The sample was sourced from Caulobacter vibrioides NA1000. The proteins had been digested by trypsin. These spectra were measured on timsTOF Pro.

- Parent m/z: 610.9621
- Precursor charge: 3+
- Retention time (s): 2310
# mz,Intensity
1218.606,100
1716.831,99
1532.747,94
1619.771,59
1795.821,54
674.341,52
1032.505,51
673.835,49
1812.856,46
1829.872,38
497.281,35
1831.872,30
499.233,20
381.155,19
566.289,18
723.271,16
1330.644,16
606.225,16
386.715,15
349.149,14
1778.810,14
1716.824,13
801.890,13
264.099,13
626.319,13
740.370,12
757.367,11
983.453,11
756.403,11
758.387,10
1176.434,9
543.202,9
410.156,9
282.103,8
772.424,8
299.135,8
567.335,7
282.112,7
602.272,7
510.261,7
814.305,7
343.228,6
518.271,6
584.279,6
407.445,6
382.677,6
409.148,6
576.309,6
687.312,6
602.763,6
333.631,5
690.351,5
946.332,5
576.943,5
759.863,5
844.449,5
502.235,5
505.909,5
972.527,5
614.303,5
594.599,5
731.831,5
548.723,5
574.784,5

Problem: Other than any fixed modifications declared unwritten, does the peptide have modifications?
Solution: No.

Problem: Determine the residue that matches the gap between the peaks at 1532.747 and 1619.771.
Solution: The peaks are 87.024 apart, matching serine (S) with residue mass 87.032.

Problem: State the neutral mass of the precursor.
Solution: 1829.864 Da, which is the difference m/z − 1.00728 multiplied by 3.

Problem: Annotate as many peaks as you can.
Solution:
y7	772.424
y7²⁺	386.715
y9	1032.505
y10²⁺	566.289
y11	1218.606
y12²⁺	673.835
y13	1532.747
y14	1619.771
y15	1716.831
b3	299.135
y5-NH3	567.335
b3-NH3	282.112
y12²⁺ M+1	674.341

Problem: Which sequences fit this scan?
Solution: NPSWQSVMEGMGVRPR (almost certain)

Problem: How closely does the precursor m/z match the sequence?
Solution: -1.1 ppm, based on a calculated m/z of 610.9628.

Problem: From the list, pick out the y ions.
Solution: y7, y9, y10, y11, y12, y13, y14 and y15.